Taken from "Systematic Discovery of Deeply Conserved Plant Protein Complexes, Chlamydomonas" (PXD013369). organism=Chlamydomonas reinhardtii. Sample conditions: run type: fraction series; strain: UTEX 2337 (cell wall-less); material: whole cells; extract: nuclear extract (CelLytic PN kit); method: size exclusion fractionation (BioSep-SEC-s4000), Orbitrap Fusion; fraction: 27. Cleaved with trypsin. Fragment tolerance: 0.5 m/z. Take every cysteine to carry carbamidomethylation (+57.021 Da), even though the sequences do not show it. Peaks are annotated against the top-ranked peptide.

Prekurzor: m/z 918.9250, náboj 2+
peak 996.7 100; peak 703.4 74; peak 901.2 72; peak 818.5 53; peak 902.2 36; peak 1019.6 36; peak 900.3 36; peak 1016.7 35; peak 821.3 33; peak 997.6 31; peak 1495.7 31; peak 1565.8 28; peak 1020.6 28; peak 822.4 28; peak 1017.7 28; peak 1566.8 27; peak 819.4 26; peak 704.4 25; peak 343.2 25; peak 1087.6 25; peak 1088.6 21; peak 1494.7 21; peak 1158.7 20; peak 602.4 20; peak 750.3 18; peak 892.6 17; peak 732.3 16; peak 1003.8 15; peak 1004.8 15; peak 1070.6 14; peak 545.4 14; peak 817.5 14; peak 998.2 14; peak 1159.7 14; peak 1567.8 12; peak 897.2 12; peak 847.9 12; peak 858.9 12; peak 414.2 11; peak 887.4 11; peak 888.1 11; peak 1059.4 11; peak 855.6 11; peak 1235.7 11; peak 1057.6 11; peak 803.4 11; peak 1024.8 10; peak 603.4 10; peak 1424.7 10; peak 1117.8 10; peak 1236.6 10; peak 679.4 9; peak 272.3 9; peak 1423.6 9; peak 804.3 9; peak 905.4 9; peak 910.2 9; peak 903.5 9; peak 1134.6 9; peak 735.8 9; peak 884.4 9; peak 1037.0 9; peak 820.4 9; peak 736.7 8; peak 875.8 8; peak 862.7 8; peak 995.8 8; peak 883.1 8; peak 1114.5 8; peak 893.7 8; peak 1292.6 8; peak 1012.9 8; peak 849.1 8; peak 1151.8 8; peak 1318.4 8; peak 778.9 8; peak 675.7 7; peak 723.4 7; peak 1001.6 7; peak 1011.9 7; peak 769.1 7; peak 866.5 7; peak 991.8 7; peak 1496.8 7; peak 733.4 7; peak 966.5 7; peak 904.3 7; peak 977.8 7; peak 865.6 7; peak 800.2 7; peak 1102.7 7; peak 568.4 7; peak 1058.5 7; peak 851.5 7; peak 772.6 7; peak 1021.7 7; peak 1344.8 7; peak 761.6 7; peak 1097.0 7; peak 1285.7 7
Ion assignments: y(2) 272.3, y(3) 343.2, y(4) 414.2, y(5) 545.4, y(6) 602.4, y(6) iso1 603.4, b(6) 679.4, y(7) 703.4, y(7) iso1 704.4, y(15) 2+ 723.4, b(7)-H2O 732.3, b(7) 750.3, y(16)-H2O 2+ 778.9, b(8)-H2O 803.4, y(8) 818.5, y(8) iso1 819.4, b(8) 821.3, precursor-H2O 2+ 910.2, b(10)-H2O 1001.6, y(10) 1016.7, y(10) iso1 1017.7, b(10) 1019.6, b(10) iso1 1020.6, y(11)-NH3 1070.6, y(11) 1087.6, y(11) iso1 1088.6, b(11) 1134.6, y(12) 1158.7, y(12) iso1 1159.7, b(12) 1235.7, b(12) iso1 1236.6, b(13) 1292.6, y(14) 1344.8, b(14) 1423.6, b(14) iso1 1424.7, b(15) 1494.7, b(16) 1565.8, b(16) iso1 1566.8
Proposed sequence: DFETGEAAVVDTGMAAPR [0.99]
Elemental formula: C77H121N21O29S
Theoretical neutral mass: 1835.8360 Da
Taxon: Chlamydomonas reinhardtii
Neutral mass: 1835.835 Da